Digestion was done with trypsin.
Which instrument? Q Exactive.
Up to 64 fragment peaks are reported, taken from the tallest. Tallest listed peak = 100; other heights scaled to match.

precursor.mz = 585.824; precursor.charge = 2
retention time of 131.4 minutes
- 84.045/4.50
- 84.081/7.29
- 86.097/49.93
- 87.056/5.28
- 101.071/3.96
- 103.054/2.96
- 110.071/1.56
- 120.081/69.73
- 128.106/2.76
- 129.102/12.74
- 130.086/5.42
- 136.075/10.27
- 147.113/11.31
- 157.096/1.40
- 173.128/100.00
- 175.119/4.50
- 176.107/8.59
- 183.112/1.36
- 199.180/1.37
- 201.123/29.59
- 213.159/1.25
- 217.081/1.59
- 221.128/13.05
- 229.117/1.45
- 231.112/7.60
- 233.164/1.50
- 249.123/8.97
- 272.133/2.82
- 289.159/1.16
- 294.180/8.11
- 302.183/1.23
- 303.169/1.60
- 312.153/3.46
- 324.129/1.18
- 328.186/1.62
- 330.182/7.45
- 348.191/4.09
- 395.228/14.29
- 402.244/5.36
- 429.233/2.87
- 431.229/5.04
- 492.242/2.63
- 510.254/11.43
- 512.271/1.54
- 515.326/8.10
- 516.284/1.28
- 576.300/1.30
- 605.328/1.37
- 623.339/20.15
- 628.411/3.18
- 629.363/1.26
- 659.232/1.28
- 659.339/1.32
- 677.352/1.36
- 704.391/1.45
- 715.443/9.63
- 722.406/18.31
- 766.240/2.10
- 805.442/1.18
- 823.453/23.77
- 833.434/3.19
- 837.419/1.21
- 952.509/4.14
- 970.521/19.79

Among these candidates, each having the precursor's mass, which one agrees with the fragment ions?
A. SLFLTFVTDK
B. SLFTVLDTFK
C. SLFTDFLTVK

Candidate B.

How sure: almost certain, 99%
Peak annotations: 84.081: K-NH3 immonium; 86.097: L/I immonium; 120.081: F immonium; 129.102: y1-H2O; 130.086: y1-NH3; 147.113: y1; 173.128: a2; 183.112: b2-H2O; 201.123: b2; 213.159: internal VL; 217.081: internal DT; 221.128: internal FT-CO; 229.117: internal LD; 231.112: internal FT-H2O; 249.123: internal FT; 294.180: y2; 303.169: y5-H2O²⁺; 328.186: internal VLD; 330.182: b3-H2O; 348.191: b3; 395.228: y3; 429.233: internal TVLD; 431.229: b4-H2O; 492.242: y4-H2O; 510.254: y4; 605.328: y5-H2O; 623.339: y5; 704.391: y6-H2O; 722.406: y6; 805.442: y7-H2O; 823.453: y7; 952.509: y8-H2O; 970.521: y8